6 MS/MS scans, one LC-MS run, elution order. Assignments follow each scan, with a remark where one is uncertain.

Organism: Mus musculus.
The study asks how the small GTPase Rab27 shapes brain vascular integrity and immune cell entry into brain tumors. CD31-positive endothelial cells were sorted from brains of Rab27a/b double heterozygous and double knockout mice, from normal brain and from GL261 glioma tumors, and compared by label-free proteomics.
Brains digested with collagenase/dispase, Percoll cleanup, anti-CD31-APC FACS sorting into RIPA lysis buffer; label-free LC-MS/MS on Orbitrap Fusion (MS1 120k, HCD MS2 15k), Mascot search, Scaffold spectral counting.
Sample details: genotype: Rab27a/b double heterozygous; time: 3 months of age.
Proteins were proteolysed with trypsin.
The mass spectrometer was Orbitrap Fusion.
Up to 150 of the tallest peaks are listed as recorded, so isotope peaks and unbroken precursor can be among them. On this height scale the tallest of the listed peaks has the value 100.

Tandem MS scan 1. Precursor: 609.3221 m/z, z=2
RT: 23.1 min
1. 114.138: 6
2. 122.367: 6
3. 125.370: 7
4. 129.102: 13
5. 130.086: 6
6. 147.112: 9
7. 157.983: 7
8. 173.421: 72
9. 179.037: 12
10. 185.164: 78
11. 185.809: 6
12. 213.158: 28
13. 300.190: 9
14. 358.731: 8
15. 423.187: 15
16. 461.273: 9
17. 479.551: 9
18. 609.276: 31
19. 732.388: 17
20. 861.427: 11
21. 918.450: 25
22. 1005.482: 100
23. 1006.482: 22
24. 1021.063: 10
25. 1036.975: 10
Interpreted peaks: 147.112: y1, 461.273: y4, 732.388: y6, 861.427: y7, 918.450: y8, 1005.482: y9, 213.158: b2, 300.190: b3, 129.102: y1-H2O, 130.086: y1-NH3, 185.164: a2, 1006.482: y9 iso1
Leading candidate: VLSGEDK[Formyl]SNIK, tentative; VLSGEDKS[Formyl]NIK, doubtful
These differ only in where the modification sits.

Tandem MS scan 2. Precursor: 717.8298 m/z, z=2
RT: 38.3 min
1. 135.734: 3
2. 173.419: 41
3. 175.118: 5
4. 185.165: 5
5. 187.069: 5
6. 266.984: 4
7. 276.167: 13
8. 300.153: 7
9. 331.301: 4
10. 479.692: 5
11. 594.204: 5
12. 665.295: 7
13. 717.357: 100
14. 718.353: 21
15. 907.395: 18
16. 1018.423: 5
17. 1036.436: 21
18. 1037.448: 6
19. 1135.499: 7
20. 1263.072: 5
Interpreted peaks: 175.118: y1, 665.295: y5, 907.395: y7, 1036.436: y8, 1135.499: y9, 187.069: b2, 300.153: b3, 1018.423: y8-H2O, 1037.448: y8 iso1
Leading candidate: ADIVENQVM[Oxidation]DT[Formyl]R, tentative

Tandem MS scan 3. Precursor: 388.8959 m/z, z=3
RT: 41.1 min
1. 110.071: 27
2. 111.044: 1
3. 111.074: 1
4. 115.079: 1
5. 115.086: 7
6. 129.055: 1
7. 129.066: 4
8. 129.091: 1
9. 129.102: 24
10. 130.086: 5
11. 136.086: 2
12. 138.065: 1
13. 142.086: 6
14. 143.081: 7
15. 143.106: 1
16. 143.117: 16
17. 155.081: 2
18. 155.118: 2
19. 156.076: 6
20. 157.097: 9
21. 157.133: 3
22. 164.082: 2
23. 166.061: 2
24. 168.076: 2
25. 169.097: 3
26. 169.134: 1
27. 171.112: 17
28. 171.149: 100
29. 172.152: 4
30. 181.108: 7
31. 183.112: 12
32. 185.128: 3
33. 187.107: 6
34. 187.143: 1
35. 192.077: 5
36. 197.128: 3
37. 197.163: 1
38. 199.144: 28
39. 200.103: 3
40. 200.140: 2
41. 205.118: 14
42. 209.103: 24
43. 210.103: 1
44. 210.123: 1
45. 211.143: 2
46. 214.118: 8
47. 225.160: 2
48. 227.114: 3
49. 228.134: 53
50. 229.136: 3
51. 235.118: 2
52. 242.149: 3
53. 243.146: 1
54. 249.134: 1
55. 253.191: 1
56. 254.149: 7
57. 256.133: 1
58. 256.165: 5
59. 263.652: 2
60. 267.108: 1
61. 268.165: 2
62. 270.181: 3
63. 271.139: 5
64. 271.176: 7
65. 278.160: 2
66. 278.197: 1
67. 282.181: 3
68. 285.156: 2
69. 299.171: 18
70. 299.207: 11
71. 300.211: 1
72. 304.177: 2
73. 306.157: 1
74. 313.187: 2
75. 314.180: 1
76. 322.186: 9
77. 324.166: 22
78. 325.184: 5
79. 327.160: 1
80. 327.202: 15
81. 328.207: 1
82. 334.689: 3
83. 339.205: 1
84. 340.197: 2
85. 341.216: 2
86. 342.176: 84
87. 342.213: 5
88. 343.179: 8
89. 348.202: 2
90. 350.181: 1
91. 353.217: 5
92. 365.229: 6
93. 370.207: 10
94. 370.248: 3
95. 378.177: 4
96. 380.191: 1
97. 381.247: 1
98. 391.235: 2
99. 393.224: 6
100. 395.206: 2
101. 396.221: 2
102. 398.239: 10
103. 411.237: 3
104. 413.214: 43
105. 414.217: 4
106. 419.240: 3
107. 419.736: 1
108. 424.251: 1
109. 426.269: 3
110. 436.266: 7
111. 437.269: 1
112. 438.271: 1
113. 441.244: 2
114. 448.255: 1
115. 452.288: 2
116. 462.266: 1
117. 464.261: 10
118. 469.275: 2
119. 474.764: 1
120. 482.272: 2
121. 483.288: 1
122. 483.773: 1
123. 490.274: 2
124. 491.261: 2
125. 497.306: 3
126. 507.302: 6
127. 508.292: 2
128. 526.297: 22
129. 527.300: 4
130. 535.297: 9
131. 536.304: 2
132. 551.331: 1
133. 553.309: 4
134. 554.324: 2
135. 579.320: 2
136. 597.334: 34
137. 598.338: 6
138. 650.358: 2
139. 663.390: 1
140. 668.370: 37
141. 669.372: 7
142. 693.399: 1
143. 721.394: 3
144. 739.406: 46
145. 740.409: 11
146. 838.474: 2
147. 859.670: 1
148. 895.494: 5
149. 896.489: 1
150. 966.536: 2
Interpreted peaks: 668.370: y6, 334.689: y6++, 739.406: y7, 370.207: y7++, 838.474: y8, 895.494: y9, 448.255: y9++, 299.171: y9+++, 966.536: y10, 483.773: y10++, 199.144: b2, 270.181: b3, 327.202: b4, 426.269: b5, 497.306: b6, 129.102: y1-H2O, 130.086: y1-NH3, 650.358: y6-H2O, 721.394: y7-H2O, 474.764: y10-H2O++, 171.149: a2, 299.207: a4, 228.134: int VAG, 256.165: int ALA, 322.186: int LAH, 393.224: int ALAH, 110.071: imm H, 111.074: imm H iso1, 172.152: a2 iso1, 229.136: int VAG iso1, 300.211: a4 iso1, 328.207: b4 iso1, 669.372: y6 iso1, 740.409: y7 iso1
Leading candidate: VVAGVAT[Formyl]ALAHK, doubtful; VVAGVAAT[Formyl]LAHK, doubtful
The peaks leave doubt about the order of one residue pair.

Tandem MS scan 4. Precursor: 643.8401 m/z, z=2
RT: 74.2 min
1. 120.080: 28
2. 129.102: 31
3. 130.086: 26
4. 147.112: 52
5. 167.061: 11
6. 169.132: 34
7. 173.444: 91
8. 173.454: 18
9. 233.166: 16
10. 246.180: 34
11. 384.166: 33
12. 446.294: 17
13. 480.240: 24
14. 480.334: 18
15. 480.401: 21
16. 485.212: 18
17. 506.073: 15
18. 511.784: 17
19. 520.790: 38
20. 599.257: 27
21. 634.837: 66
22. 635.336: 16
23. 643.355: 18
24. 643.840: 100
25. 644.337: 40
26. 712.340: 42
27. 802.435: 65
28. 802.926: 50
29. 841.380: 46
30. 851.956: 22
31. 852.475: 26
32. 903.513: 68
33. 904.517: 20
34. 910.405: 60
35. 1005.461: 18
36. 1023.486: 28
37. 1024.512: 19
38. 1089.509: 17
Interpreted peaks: 147.112: y1, 246.180: y2, 446.294: y4, 903.513: y8, 520.790: y9++, 384.166: b3, 485.212: b4, 599.257: b5, 712.340: b6, 841.380: b7, 129.102: y1-H2O, 130.086: y1-NH3, 511.784: y9-H2O++, 910.405: b8-H2O, 1023.486: b9-H2O, 634.837: precursor-H2O++, 643.840: precursor++, 120.080: imm F, 635.336: precursor-H2O++ iso1, 644.337: precursor++ iso1, 904.517: y8 iso1
Leading candidate: [Formyl]-FAHTNIESLVK, fairly confident
Mass error: -0.8 ppm

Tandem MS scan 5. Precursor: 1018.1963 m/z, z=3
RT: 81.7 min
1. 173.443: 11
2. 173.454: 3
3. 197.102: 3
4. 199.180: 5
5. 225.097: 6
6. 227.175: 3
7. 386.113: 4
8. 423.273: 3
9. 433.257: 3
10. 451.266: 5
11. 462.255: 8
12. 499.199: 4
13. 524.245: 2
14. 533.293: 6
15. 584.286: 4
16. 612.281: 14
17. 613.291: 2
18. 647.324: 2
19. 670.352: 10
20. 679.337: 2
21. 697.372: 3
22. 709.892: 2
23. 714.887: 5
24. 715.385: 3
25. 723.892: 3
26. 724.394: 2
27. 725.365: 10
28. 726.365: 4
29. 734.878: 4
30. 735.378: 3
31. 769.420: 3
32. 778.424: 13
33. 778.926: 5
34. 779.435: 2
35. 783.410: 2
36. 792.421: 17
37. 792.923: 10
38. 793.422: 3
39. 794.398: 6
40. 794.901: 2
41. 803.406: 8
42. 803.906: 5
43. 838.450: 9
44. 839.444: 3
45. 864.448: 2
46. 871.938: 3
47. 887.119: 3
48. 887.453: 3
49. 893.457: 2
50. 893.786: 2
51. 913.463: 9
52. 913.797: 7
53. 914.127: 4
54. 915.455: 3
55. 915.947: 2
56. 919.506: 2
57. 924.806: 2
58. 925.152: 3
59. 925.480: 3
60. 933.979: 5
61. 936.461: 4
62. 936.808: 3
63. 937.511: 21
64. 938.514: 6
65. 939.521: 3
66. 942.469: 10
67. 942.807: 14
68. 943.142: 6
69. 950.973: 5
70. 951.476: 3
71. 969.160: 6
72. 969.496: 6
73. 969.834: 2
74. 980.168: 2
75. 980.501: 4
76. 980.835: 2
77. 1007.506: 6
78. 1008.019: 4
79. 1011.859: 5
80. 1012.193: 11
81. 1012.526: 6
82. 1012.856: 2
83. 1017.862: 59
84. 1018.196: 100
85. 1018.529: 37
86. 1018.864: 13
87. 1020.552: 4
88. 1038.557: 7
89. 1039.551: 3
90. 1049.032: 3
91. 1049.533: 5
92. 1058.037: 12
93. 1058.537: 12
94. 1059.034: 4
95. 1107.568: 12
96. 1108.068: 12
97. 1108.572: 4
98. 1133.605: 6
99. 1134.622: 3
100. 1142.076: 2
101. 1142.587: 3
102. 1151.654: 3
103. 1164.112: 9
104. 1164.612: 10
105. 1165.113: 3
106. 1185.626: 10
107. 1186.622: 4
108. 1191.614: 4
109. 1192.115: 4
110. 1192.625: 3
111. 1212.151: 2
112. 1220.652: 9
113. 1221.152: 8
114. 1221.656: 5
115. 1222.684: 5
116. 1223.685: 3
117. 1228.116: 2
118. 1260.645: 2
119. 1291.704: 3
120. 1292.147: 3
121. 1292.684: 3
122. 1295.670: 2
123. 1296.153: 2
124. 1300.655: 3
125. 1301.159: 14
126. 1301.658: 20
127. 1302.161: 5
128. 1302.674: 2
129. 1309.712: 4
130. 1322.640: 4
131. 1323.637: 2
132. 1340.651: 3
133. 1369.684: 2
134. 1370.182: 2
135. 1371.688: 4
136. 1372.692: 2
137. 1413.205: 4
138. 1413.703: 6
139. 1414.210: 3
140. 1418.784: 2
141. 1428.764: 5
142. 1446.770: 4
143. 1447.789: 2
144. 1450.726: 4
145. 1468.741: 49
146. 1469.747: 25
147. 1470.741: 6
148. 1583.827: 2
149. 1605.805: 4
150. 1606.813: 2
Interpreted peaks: 462.255: y4, 533.293: y5, 670.352: y6, 769.420: y7, 1185.626: y11, 1300.655: y12, 1371.688: y13, 1468.741: y14, 734.878: y14++, 1605.805: y15, 803.406: y15++, 871.938: y16++, 915.455: y17++, 950.973: y18++, 1107.568: y21++, 1164.112: y22++, 1220.652: y23++, 1301.159: y24++, 1369.684: y25++, 913.463: y25+++, 1413.205: y26++, 942.469: y26+++, 980.168: y27+++, 227.175: b2, 451.266: b4, 612.281: b5, 725.365: b6, 838.450: b7, 937.511: b8, 1038.557: b9, 1151.654: b10, 1222.684: b11, 1309.712: b12, 1446.770: b13, 723.892: b13++, 1583.827: b14, 792.421: b14++, 933.979: b17++, 1007.506: b18++, 1058.037: b19++, 1142.076: b21++, 1191.614: b22++, 1295.670: b24++, 1450.726: y14-H2O, 794.398: y15-H2O++, 1212.151: y23-NH3++, 1292.147: y24-H2O++, 433.257: b4-H2O, 919.506: b8-H2O, 1020.552: b9-H2O, 1291.704: b12-H2O, 1428.764: b13-H2O, 714.887: b13-H2O++, 783.410: b14-H2O++, 1049.032: b19-H2O++, 199.180: a2, 423.273: a4, 584.286: a5, 697.372: a6, 1418.784: a13, 1011.859: precursor-H2O+++, 1012.193: precursor-NH3+++, 1017.862: precursor+++, 197.102: int SH-CO, 225.097: int SH, 386.113: int SHC[+58.0055], 499.199: int LSHC[+58.0055], 715.385: b13-H2O++ iso1, 724.394: b13++ iso1, 726.365: b6 iso1, 735.378: y14++ iso1, 792.923: b14++ iso1, 793.422: b14++ iso2, 794.901: y15-H2O++ iso1, 803.906: y15++ iso1, 913.797: y25+++ iso1, 914.127: y25+++ iso2, 938.514: b8 iso1, 939.521: b8 iso2, 942.807: y26+++ iso1, 943.142: y26+++ iso2, 951.476: y18++ iso1, 980.501: y27+++ iso1, 980.835: y27+++ iso2, 1012.526: precursor-NH3+++ iso1, 1012.856: precursor-NH3+++ iso2, 1018.196: precursor+++ iso1, 1018.529: precursor+++ iso2, 1018.864: precursor+++ iso3, 1039.551: b9 iso1, 1049.533: b19-H2O++ iso1, 1058.537: b19++ iso1, 1059.034: b19++ iso2, 1108.068: y21++ iso1, 1108.572: y21++ iso2, 1142.587: b21++ iso1, 1164.612: y22++ iso1, 1165.113: y22++ iso2, 1186.622: y11 iso1, 1192.115: b22++ iso1, 1192.625: b22++ iso2, 1221.152: y23++ iso1, 1221.656: y23++ iso2, 1223.685: b11 iso1, 1301.658: y24++ iso1, 1302.161: y24++ iso2, 1370.182: y25++ iso1, 1372.692: y13 iso1, 1413.703: y26++ iso1, 1414.210: y26++ iso2, 1469.747: y14 iso1, 1470.741: y14 iso2, 1606.813: y15 iso1
Leading candidate: LLSHC[+58.0055]LLVTLASHHPADFTPAVHASLDK at M+1, fairly confident

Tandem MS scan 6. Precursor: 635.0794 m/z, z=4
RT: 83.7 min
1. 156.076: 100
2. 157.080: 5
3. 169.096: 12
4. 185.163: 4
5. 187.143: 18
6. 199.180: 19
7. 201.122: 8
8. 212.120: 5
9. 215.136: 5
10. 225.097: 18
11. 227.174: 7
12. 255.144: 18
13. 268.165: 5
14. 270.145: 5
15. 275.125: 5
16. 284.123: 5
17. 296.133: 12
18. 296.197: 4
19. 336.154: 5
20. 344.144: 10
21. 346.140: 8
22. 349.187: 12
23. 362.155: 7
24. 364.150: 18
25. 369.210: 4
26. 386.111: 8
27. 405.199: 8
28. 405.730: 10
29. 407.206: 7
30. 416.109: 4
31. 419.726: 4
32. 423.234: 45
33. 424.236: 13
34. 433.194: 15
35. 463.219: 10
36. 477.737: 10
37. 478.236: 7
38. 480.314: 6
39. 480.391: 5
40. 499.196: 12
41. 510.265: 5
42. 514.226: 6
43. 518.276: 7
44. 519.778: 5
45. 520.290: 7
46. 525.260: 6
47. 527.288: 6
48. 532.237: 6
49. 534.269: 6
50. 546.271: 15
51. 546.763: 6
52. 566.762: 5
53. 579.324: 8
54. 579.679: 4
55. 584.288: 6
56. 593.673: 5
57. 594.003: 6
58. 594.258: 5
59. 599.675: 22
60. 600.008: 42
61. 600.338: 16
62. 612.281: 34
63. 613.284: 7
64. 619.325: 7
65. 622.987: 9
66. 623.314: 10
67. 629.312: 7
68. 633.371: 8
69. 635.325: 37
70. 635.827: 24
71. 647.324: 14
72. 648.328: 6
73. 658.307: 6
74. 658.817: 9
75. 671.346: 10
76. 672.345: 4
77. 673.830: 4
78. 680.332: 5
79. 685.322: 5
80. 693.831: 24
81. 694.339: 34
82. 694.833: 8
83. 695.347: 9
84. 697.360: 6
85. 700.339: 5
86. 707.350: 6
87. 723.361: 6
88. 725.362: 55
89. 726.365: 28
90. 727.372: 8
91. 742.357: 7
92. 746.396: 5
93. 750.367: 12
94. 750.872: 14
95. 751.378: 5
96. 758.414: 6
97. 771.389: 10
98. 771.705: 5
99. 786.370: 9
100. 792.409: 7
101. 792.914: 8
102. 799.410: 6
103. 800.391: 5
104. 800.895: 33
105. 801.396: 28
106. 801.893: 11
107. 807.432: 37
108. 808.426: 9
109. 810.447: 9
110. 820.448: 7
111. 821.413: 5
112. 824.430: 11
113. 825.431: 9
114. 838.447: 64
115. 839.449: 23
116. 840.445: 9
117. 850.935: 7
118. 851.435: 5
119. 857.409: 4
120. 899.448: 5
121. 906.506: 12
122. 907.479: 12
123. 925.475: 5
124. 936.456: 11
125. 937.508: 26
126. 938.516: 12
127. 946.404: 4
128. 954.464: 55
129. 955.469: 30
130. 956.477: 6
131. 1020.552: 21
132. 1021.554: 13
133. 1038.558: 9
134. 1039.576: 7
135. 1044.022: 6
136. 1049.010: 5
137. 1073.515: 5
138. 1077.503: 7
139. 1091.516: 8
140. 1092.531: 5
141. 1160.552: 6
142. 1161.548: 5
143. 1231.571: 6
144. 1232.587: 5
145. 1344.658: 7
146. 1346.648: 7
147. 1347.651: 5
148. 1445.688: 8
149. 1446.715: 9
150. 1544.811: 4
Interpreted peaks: 156.076: y1, 255.144: y2, 423.234: y4, 212.120: y4++, 671.346: y6, 786.370: y7, 857.409: y8, 954.464: y9, 477.737: y9++, 1091.516: y10, 546.271: y10++, 658.307: y12++, 693.831: y13++, 750.367: y14++, 800.895: y15++, 534.269: y15+++, 1044.022: y19++, 227.174: b2, 612.281: b5, 725.362: b6, 838.447: b7, 419.726: b7++, 937.508: b8, 1038.558: b9, 519.778: b9++, 792.409: b14++, 622.987: b17+++, 936.456: y9-H2O, 1073.515: y10-H2O, 296.197: b3-H2O, 594.258: b5-H2O, 707.350: b6-H2O, 820.448: b7-H2O, 1020.552: b9-H2O, 1049.010: b19-H2O++, 199.180: a2, 810.447: a7, 169.096: int PA, 187.143: int TL-CO, 201.122: int LS, 215.136: int TL, 225.097: int SH, 268.165: int PAV, 270.145: int TPA, 275.125: int HH, 284.123: int PAD, 296.133: int ASH, 344.144: int SHH-H2O, 346.140: int DFT-H2O, 362.155: int SHH, 364.150: int DFT, 369.210: int TPAV, 386.111: int SHC[+58.0055], 433.194: int ASHH, 499.196: int LSHC[+58.0055], 532.237: int PADFT, 157.080: y1 iso1, 424.236: y4 iso1, 478.236: y9++ iso1, 613.284: b5 iso1, 672.345: y6 iso1, 694.339: y13++ iso1, 726.365: b6 iso1, 727.372: b6 iso2, 750.872: y14++ iso1, 751.378: y14++ iso2, 792.914: b14++ iso1, 801.396: y15++ iso1, 801.893: y15++ iso2, 839.449: b7 iso1, 840.445: b7 iso2, 938.516: b8 iso1, 955.469: y9 iso1, 956.477: y9 iso2, 1021.554: b9-H2O iso1
Leading candidate: LLSHC[+58.0055]LLVTLASHHPADFTPAVH, fairly confident